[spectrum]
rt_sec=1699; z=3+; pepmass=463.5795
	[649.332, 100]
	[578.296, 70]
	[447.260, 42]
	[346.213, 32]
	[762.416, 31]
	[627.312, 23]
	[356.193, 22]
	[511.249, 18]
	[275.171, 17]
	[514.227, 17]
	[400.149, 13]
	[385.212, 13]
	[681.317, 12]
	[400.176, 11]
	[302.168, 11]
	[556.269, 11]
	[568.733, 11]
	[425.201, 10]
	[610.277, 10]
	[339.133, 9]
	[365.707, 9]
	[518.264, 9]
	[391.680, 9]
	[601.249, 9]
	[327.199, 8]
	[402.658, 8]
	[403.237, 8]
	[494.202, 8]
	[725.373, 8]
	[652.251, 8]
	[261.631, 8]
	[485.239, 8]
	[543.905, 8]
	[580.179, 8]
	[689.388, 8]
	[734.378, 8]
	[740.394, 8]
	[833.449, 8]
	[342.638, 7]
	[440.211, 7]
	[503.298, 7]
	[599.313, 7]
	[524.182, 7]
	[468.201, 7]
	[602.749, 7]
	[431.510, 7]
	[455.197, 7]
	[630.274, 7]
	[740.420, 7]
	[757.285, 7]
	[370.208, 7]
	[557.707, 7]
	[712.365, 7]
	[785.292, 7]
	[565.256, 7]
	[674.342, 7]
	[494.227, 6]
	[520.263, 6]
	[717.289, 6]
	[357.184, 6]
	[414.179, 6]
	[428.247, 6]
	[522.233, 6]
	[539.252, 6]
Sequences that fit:
1. LNQEAAIAMTAGAK, probability 0.99
PTMs: none; Elemental formula: C58H101N17O20S; Calculated mass: 1387.7129 Da; Precursor error: +2.7 ppm; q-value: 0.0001; From protein: Imidazolonepropionase related amidohydrolase (CCNA_02050, A0A0H3C824); Protein's organism: Caulobacter vibrioides; Precursor neutral mass: 1387.717 Da; Order not fixed by the main ion series: L1-Q3, G12-K14
Matched peaks: 275.171 = y3, 346.213 = y4, 447.260 = y5, 578.296 = y6, 649.332 = y7, 762.416 = y8, 833.449 = y9, 356.193 = b3, 485.239 = b4, 556.269 = b5, 627.312 = b6, 740.394 = b7, 468.201 = b4-NH3, 539.252 = b5-NH3, 610.277 = b6-NH3, 599.313 = a6

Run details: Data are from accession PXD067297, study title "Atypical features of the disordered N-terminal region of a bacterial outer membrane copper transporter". Sample: Caulobacter vibrioides NA1000. The sample: strain: NA1000; medium: PYE. enzyme=trypsin. Mass spectrometer used: timsTOF Pro.